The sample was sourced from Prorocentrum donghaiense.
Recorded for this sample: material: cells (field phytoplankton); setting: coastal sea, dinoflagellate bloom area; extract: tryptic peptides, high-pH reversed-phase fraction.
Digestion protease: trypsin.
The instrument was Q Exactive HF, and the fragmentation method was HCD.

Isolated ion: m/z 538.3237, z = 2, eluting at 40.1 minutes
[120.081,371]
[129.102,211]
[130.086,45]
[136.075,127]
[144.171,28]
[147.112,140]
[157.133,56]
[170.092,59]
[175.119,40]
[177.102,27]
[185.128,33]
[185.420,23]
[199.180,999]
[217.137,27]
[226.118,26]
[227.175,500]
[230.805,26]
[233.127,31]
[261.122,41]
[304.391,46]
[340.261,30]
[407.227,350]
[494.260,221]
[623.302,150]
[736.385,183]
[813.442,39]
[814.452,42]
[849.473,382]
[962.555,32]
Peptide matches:
* LLLLESPYK	99%
Calculated monoisotopic mass: 1074.6325 Da; Cleavages seen: 7 of 8; Protein: isoleucine--tRNA ligase (PCOR1329_LOCUS63951, A0ABN9W8I5); Observed mass: 1074.633 Da; Residues whose order the peaks leave open: P7-Y8
Peak identities: {"199.180": "a2", "227.175": "b2", "849.473": "y7", "407.227": "y3", "494.260": "y4", "129.102": "y1-H2O", "736.385": "y6", "623.302": "y5", "147.112": "y1", "136.075": "immonium Y", "130.086": "y1-NH3", "261.122": "int. PY", "962.555": "y8", "233.127": "int. PY-CO", "340.261": "b3"}